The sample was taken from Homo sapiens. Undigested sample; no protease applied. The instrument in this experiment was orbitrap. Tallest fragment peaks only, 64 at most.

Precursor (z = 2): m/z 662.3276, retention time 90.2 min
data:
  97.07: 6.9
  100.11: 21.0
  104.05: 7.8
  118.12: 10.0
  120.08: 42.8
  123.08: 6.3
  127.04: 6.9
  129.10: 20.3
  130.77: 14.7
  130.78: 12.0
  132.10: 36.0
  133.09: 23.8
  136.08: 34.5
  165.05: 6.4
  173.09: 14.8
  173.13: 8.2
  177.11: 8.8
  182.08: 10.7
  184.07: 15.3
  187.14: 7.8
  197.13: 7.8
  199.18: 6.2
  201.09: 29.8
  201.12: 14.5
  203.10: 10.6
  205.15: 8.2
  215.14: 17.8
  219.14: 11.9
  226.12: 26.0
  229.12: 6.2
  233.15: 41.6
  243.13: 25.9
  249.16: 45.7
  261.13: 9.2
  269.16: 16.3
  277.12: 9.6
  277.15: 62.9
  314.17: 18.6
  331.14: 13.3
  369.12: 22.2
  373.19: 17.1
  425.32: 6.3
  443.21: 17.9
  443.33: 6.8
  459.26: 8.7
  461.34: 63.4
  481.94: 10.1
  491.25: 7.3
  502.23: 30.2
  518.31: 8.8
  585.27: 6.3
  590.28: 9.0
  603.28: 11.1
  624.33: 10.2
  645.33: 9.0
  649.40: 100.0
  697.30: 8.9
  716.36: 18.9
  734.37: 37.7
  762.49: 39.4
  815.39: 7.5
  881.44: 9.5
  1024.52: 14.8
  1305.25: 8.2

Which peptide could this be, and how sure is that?
AELEFPQFETL (prob. 0.99)

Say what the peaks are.
y1 132.10, y2 233.15, y6 734.37, y7 881.44, b2 201.09, b3 314.17, b4 443.21, b5 590.28, b7 815.39, y2-H2O 215.14, y4-H2O 491.25, y6-H2O 716.36, a2 173.09, int FPQ 373.19, int EFPQ 502.23, int PQFET 603.28, imm. F 120.08

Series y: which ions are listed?
y1, y2, y6 and y7.

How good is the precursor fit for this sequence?
Theoretical m/z 662.3270; mass error +0.9 ppm.

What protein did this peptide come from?
F-box only protein 38 (FBXO38, Q6PIJ6), residues 343 to 353.

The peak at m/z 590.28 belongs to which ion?
You are looking at b5 at m/z 590.28, which corresponds to the first 5 residues (AELEF), charge 1+.